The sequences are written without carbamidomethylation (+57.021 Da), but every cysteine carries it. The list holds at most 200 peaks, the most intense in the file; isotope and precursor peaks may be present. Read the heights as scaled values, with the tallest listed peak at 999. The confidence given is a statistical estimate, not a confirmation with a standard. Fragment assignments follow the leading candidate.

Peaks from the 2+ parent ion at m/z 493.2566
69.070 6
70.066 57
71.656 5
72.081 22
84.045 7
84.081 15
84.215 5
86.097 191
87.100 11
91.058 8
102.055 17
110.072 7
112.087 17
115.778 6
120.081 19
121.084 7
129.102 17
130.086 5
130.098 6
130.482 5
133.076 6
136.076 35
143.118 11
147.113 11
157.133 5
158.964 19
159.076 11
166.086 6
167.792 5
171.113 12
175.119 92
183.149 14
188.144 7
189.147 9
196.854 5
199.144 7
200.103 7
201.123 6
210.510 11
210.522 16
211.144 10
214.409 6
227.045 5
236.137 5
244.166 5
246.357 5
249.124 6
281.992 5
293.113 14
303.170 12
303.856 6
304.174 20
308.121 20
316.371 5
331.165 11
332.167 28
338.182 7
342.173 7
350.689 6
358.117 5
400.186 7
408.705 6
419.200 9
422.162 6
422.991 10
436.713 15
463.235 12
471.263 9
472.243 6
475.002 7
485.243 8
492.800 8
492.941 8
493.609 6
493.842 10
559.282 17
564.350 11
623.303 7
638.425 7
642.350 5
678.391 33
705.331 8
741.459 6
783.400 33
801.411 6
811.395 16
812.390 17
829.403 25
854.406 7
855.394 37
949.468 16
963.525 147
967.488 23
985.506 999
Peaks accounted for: 175.119: y1 +R, 338.182: y2 +Y, 564.350: y4 +IL, 678.391: y5 +N, 436.713: y7++ +GD[+21.9819], 171.113: b2 +IG, 308.121: b3 +D[+21.9819], 422.162: b4 +N, 811.395: b7 +ILY, 854.406: y7-H2O, 855.394: y7-NH3, 143.118: a2, 783.400: a7, 985.506: parent, 86.097: L/I immonium, 112.087: R-NH3 immonium, 136.076: Y immonium, 87.100: L/I immonium iso1
Peptide: IGDNILYR with a sodium ion in place of a proton (+21.982 Da); the site is not settled (likely)

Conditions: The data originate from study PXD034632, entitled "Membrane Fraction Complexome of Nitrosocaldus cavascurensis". This sample is of Candidatus Nitrosocaldus cavascurensis origin. Recorded for this sample: material: cell membrane fraction; medium: freshwater medium with 1 mM ammonium chloride and 1 mM pyruvate; setting: bioreactor batch culture at 68 °C, pH 7.0; extract: n-dodecyl-beta-D-maltoside solubilized membrane proteins, blue-native PAGE gel bands. Cleaved with trypsin. MS used: Q Exactive HF. Processing: isotope clusters collapsed and converted to charge 1; other peaks left as measured.